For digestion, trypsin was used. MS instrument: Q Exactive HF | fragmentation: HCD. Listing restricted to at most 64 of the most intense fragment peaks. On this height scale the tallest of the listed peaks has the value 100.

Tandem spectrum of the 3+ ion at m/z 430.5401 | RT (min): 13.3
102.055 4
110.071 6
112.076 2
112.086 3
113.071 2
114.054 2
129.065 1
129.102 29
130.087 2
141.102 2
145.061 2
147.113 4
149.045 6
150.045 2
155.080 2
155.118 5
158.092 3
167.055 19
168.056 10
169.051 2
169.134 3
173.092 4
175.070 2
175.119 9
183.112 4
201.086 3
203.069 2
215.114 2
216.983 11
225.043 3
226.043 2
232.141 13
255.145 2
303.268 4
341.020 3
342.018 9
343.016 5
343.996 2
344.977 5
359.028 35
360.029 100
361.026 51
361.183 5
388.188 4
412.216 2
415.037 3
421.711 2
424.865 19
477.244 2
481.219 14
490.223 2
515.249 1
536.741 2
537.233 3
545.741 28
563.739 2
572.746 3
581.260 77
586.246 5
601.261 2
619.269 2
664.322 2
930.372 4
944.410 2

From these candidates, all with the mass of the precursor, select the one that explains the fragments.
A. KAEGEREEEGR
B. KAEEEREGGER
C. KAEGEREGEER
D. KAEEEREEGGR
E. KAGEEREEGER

A, sequence KAEGEREEEGR.

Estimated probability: 99%
Labelled peaks: 581.260 = y10++ | 545.741 = y9++ | 424.865 = precursor-NH3+++ | 481.219 = y8++ | 232.141 = y2 | 175.119 = y1 | 361.183 = y3 | 183.112 = b2-NH3 | 102.055 = Imm-E | 388.188 = y6++ | 537.233 = y9-NH3++ | 572.746 = y10-NH3++ | 158.092 = y1-NH3 | 112.086 = Imm-R-NH3 | 536.741 = y9-H2O++ | 944.410 = y8-NH3 | 601.261 = y5-H2O | 619.269 = y5 | 490.223 = y4 | 215.114 = y2-NH3 | 515.249 = b5